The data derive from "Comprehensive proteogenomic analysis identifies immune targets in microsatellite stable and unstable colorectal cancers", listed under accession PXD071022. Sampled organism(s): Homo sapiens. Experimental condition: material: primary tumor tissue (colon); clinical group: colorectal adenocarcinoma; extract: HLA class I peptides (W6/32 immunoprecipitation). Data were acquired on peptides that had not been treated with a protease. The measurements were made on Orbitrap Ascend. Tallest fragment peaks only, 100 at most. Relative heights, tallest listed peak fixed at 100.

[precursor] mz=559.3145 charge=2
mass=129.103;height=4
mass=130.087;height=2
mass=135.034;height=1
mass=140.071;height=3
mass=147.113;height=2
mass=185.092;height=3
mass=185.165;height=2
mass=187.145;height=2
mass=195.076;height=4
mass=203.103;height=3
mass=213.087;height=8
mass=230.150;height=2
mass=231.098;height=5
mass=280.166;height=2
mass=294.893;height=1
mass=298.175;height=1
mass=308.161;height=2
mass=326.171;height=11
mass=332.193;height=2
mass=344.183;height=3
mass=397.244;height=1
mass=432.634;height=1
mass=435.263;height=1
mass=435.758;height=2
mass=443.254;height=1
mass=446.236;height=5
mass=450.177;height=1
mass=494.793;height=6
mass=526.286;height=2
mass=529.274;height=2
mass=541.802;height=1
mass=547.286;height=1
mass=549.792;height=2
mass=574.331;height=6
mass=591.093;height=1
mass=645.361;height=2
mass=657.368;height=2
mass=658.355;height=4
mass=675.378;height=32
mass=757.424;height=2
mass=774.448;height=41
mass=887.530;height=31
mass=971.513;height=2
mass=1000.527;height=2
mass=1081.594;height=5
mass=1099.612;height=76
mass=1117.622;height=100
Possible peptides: {"ETIVTKNGQK": "99%"}
Mods: none; Elemental formula: C47H84N14O17; Mass error: +0.5 ppm; From protein: Tumor suppressor candidate 2 (TUSC2, O75896); Organism: Homo sapiens; Measured neutral mass: 1116.614 Da; Order not fixed by the main ion series: G8-Q9
Assignments: y1-H2O (129.103); y1-NH3 (130.087); y1 (147.113); a2 (203.103); b2-H2O (213.087); int. TK (230.150); b2 (231.098); b3-H2O (326.171); y3 (332.193); b3 (344.183); y8-H2O 2+ (435.263); y8-NH3 2+ (435.758); b4 (443.254); y4 (446.236); y9 2+ (494.793); b5-H2O (526.286); y5 (574.331); y6-H2O (657.368); y6-NH3 (658.355); y6 (675.378); y7-NH3 (757.424); y7 (774.448); y8 (887.530); b9 (971.513); parent (1117.622)